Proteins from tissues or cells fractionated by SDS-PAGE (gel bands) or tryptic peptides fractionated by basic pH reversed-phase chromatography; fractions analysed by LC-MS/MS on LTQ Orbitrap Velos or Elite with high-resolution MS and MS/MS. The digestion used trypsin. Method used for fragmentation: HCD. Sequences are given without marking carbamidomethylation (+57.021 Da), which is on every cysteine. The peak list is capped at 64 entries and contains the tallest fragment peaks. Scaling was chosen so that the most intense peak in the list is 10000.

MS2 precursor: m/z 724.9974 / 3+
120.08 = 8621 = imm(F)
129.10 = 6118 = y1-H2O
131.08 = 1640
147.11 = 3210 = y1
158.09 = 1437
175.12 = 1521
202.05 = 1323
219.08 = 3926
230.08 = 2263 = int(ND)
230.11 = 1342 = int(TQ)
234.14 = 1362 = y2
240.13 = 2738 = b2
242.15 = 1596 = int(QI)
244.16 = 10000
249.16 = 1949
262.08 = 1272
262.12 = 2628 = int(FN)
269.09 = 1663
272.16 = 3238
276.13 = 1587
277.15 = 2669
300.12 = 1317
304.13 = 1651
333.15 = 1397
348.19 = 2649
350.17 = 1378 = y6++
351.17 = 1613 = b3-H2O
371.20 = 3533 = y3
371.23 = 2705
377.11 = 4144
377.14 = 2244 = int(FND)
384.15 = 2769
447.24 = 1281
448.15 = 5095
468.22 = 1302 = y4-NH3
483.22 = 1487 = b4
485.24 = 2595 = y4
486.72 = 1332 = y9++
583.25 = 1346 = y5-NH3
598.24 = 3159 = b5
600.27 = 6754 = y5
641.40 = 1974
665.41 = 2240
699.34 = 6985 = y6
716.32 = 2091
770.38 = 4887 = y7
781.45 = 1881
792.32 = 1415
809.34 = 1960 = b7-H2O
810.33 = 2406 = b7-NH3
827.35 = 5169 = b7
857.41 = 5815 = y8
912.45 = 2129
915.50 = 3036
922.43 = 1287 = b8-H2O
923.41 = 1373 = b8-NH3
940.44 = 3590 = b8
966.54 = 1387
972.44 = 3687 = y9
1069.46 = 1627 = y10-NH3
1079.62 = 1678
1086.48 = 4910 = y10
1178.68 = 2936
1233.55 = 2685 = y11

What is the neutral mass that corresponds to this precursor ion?
Result 2171.970 Da; calc: (m/z − 1.00728) × 3.

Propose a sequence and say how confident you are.
[Gln->pyro-Glu]-QKENDTQIFNDSAVDNHSK
ID confidence: 0.99

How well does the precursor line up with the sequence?
That is an error of -0.7 ppm, since the calculated m/z is 724.9979.

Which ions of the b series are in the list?
b2, b4, b5, b7 and b8.

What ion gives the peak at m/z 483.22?
At m/z 483.22: b4, corresponding to the first 4 residues (QKEN), charge 1+.

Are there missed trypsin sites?
Yes, 1: after K2.